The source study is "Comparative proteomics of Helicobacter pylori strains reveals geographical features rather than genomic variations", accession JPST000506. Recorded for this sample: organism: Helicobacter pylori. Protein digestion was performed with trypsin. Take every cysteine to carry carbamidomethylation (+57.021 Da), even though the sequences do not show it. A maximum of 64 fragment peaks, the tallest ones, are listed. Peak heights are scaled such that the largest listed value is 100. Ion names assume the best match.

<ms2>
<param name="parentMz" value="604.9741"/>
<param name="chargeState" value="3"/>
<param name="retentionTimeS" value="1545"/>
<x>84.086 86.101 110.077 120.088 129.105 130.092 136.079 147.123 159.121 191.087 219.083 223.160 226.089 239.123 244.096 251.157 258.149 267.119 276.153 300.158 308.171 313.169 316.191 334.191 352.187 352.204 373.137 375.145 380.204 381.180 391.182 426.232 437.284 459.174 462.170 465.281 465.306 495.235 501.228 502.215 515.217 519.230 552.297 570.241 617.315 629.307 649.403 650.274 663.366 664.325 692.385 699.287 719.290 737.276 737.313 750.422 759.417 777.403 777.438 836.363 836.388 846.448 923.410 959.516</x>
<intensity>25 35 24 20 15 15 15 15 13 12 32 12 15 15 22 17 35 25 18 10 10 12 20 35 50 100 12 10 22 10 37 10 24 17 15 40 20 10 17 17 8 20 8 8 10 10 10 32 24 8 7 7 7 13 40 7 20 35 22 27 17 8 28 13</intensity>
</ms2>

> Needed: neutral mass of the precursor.
1811.900 Da, from (m/z − 1.00728) × 3.

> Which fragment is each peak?
y_2 = 276.153, y_3 = 391.182, y_4 = 519.230, y_5 = 650.274, y_6 = 737.313, y_7 = 836.388, y_8 = 923.410, b_3 = 352.204, b_4 = 465.281, b_6 = 663.366, b_7 = 777.438, y_1-H2O = 129.105, y_2-H2O = 258.149, y_4-H2O = 501.228, y_4-NH3 = 502.215, y_6-H2O = 719.290, y_11-H2O++ = 617.315, b_3-H2O = 334.191, b_7-H2O = 759.417, b_7-H2O++ = 380.204, b_9-H2O = 959.516, a_4 = 437.284, int(SM-CO) = 191.087, int(SM) = 219.083, int(QD) = 244.096, int(QDE) = 373.137, int(LPTN) = 426.232, int(SMQD) = 462.170

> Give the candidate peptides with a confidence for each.
1. ITHLPTNISVSMQDEK: 99%

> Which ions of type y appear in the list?
y2, y3, y4, y5, y6, y7 and y8.

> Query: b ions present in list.
b3, b4, b6 and b7.

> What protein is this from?
Peptide chain release factor 1 (prfA, P55998, Helicobacter pylori), residues 244 to 259.